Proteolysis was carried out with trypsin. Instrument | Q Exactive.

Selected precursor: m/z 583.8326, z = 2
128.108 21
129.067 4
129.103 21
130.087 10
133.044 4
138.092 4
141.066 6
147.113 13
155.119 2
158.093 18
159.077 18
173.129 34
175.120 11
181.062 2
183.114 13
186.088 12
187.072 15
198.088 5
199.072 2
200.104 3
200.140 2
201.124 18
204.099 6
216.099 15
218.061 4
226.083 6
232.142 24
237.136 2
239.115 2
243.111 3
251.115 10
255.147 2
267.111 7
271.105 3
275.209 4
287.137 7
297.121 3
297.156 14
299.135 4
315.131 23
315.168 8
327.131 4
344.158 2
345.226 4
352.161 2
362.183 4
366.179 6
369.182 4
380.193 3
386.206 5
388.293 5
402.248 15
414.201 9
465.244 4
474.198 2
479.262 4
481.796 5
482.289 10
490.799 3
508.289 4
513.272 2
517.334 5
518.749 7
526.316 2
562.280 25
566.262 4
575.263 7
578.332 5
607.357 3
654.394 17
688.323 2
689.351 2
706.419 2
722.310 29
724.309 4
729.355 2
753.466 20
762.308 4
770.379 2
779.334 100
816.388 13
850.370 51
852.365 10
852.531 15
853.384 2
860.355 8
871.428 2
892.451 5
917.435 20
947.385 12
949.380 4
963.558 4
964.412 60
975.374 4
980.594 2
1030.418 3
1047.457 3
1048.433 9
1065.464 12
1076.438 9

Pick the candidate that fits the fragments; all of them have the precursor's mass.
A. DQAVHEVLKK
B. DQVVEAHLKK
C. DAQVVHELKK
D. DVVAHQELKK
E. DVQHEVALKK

C = DAQVVHELKK.

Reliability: 0.99
Labelled peaks:
129.10,y1-H2O
130.09,y1-NH3
147.11,y1
159.08,a2
187.07,b2
275.21,y2
287.14,a3
297.12,b3-H2O
315.13,b3
362.18,internal HEL-H2O
366.18,internal VHE
380.19,internal HEL
386.21,a4
388.29,y3
414.20,b4
465.24,internal VVHE
479.26,internal VHEL
481.80,y8-H2O++
482.29,y8-NH3++
490.80,y8++
508.29,internal HELK
513.27,b5
517.33,y4
526.32,y9++
654.39,y5
753.47,y6
852.53,y7
892.45,b8
963.56,y8-NH3
980.59,y8